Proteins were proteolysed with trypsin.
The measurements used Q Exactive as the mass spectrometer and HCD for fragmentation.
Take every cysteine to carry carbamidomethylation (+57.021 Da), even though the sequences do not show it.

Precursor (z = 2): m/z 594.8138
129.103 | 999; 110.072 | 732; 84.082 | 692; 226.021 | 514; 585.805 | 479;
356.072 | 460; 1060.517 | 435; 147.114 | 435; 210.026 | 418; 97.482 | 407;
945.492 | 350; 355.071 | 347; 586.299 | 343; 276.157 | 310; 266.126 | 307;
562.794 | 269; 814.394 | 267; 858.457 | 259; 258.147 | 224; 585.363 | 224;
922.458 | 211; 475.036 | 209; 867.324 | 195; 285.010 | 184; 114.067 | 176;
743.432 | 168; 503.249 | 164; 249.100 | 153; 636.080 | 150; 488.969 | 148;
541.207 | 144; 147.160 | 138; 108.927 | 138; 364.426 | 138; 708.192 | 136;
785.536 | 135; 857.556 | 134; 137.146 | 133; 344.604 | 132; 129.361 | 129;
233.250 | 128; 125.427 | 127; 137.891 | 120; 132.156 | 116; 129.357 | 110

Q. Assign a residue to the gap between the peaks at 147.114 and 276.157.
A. A residue mass of 129.043, that of glutamate (E), matches the observed gap of 129.043.

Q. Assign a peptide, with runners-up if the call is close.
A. KDSDGTPLVEK (very strong, 99%)

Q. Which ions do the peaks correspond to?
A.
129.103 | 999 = y1-18; 110.072 | 732 = unassigned; 84.082 | 692 = Imm-K-17; 226.021 | 514 = unassigned; 585.805 | 479 = precursor-18^2;
356.072 | 460 = unassigned; 1060.517 | 435 = y10; 147.114 | 435 = y1; 210.026 | 418 = unassigned; 97.482 | 407 = unassigned;
945.492 | 350 = y9; 355.071 | 347 = unassigned; 586.299 | 343 = precursor-17^2; 276.157 | 310 = y2; 266.126 | 307 = unassigned;
562.794 | 269 = unassigned; 814.394 | 267 = b8; 858.457 | 259 = y8; 258.147 | 224 = y2-18; 585.363 | 224 = y5;
922.458 | 211 = unassigned; 475.036 | 209 = unassigned; 867.324 | 195 = unassigned; 285.010 | 184 = unassigned; 114.067 | 176 = unassigned;
743.432 | 168 = y7; 503.249 | 164 = unassigned; 249.100 | 153 = unassigned; 636.080 | 150 = unassigned; 488.969 | 148 = unassigned;
541.207 | 144 = unassigned; 147.160 | 138 = unassigned; 108.927 | 138 = unassigned; 364.426 | 138 = unassigned; 708.192 | 136 = unassigned;
785.536 | 135 = unassigned; 857.556 | 134 = unassigned; 137.146 | 133 = unassigned; 344.604 | 132 = unassigned; 129.361 | 129 = unassigned;
233.250 | 128 = unassigned; 125.427 | 127 = unassigned; 137.891 | 120 = unassigned; 132.156 | 116 = unassigned; 129.357 | 110 = unassigned

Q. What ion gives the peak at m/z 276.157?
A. You are looking at y2 at m/z 276.157, which corresponds to the last 2 residues (EK), charge 1+.

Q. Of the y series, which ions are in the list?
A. y1, y2, y5, y7, y8, y9 and y10.

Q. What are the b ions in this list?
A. b8.

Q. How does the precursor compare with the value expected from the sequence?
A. The calculated value is m/z 594.8090, and the resulting error is +8.1 ppm.